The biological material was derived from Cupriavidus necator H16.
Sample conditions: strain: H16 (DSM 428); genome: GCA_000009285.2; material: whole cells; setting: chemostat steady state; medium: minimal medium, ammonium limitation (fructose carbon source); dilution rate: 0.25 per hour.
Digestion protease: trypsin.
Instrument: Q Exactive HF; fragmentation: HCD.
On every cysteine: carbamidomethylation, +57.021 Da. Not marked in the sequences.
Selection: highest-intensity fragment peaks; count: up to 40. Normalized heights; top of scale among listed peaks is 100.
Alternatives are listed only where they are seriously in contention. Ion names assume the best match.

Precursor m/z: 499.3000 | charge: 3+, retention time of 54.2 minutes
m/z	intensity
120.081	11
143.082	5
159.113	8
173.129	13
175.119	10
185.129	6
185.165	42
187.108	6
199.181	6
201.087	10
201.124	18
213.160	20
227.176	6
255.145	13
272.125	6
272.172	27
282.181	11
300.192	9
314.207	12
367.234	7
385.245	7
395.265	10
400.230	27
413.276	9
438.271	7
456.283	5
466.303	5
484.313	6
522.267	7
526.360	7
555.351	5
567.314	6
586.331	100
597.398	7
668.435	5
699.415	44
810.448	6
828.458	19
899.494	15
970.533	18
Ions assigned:
175.119,y1
272.172,y2
400.230,y3
586.331,y5
699.415,y6
828.458,y7
899.494,y8
970.533,y9
213.160,b2
300.192,b3
413.276,b4
526.360,b5
597.398,b6
668.435,b7
255.145,y2-NH3
810.448,y7-H2O
282.181,b3-H2O
395.265,b4-H2O
185.165,a2
143.082,int(AA)
159.113,int(VS-CO)
173.129,int(SL-CO)
185.129,int(IA)
187.108,int(VS)
199.181,int(LI-CO)
201.087,int(AE)
201.124,int(SL)
227.176,int(LI)
272.125,int(AAE)
314.207,int(SLI)
385.245,int(SLIA)
Best candidate: IVSLIAAELSVQPR (99%)
Theoretical neutral mass: 1494.8770 Da; Share of listed intensity explained: 89%; Protein: Transcriptional accessory protein (tex, Q0KBQ7); Species: Cupriavidus necator; Order not fixed by the main ion series: I1-V2, S10-V11